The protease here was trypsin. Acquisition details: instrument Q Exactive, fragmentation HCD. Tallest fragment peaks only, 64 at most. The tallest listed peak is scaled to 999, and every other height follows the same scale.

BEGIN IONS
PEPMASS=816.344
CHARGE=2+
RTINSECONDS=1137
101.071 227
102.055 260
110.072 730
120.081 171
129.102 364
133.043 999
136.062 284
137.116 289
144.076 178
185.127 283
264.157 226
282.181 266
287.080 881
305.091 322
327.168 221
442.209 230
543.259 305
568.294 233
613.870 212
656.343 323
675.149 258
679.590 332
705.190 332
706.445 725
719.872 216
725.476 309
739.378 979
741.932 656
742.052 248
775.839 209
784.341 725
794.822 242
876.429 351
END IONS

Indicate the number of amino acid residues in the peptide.
13 amino acid residues.

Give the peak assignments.
  185.127 y1 +R(+10)
  282.181 y2 +P
  442.209 y3 +C(cam)
  543.259 y4 +T
  656.343 y5 +L
  305.091 b3 +GSC(cam)
  739.378 y6-CH4SO
  287.080 b3-H2O
  784.341 prec-CH4SO++
  110.072 Imm-H
  133.043 Imm-C(cam)

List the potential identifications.
GSC(cam)LNC(cam)HM(ox)LTC(cam)PR(+10)
Conf.: confident

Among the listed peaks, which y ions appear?
y1, y2, y3, y4 and y5.

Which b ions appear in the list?
b3.

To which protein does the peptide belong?
DNA-directed RNA polymerase I subunit RPA1 (POLR1A, O95602), residues 102 to 114.

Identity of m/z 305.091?
m/z 305.091 represents b3, namely the first 3 residues (GSC), charge 1+.